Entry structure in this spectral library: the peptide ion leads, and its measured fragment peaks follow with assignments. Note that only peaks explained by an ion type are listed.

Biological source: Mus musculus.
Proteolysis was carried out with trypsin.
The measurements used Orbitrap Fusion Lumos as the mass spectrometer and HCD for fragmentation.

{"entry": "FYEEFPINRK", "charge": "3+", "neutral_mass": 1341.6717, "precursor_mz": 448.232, "masses": [903.5107, 774.4683, 627.3955, 610.3667, 530.3428, 422.1579, 417.2576, 387.7355, 314.2004, 311.1386, 293.1133, 283.1437, 265.1183, 259.0922, 241.0812, 231.0973, 147.1121, 136.0751, 130.0858, 129.1015, 120.0801], "heights": [8, 12, 56, 7, 14, 9, 15, 4, 24, 7, 11, 28, 11, 14, 5, 6, 11, 46, 5, 18, 100], "ann": ["y7", "y6", "y5", "y5-NH3", "y4", "internal YEE", "y3", "y6^2", "y5^2", "b2", "internal YE", "a2", "internal YE-CO", "internal EE", "internal EE-H2O", "internal EE-CO", "y1", "imm(Y)", "y1-NH3", "y1-H2O", "imm(F)"]}
Chance of being right: 0.99

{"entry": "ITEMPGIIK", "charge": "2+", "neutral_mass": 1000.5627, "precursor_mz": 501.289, "masses": [888.4926, 870.4836, 787.4438, 769.4193, 658.4061, 527.3577, 430.3033, 381.2495, 326.1712, 268.1653, 260.1969, 215.1385, 197.1281, 187.1436, 147.1122, 130.0856, 129.1016], "heights": [66, 7, 60, 10, 66, 100, 27, 21, 16, 26, 22, 33, 24, 71, 44, 20, 67], "ann": ["y8", "y8-H2O", "y7", "y7-H2O", "y6", "y5", "y4", "internal PGII", "b3-H2O", "internal PGI", "y2", "b2", "b2-H2O", "a2", "y1", "y1-NH3", "y1-H2O"]}
Chance of being right: 0.99

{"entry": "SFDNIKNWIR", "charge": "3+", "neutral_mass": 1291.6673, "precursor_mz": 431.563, "masses": [1058.5725, 943.5500, 926.5274, 829.5052, 716.4211, 699.3956, 603.3260, 594.8123, 588.3261, 571.3000, 529.7913, 521.2778, 520.7849, 474.2823, 472.2772, 463.7659, 415.2555, 377.1454, 358.7134, 343.1599, 301.1288, 288.2025, 273.1342, 271.1753, 263.1021, 242.1861, 235.1071, 230.0764, 228.1338, 217.0970, 207.1121, 202.0814, 200.1387, 175.1182, 159.0908, 158.0916, 120.0801], "heights": [2, 3, 2, 13, 59, 5, 7, 1, 60, 7, 20, 7, 2, 16, 8, 2, 6, 6, 7, 2, 4, 8, 1, 3, 6, 2, 8, 35, 2, 2, 100, 5, 7, 19, 3, 2, 33], "ann": ["y8", "y7", "y7-NH3", "y6", "y5", "y5-NH3", "y9^2", "y9-NH3^2", "y4", "y4-NH3", "y8^2", "y8-NH3^2", "y8-H2O^2", "y3", "y7^2", "y7-NH3^2", "y6^2", "internal FDN", "y5^2", "internal DNI", "internal NW", "y2", "internal NW-CO", "y2-NH3", "internal FD", "internal IK", "b2", "internal DN", "internal NI", "b2-H2O", "a2", "internal DN-CO", "internal NI-CO", "y1", "imm(W)", "y1-NH3", "imm(F)"]}
Chance of being right: 0.99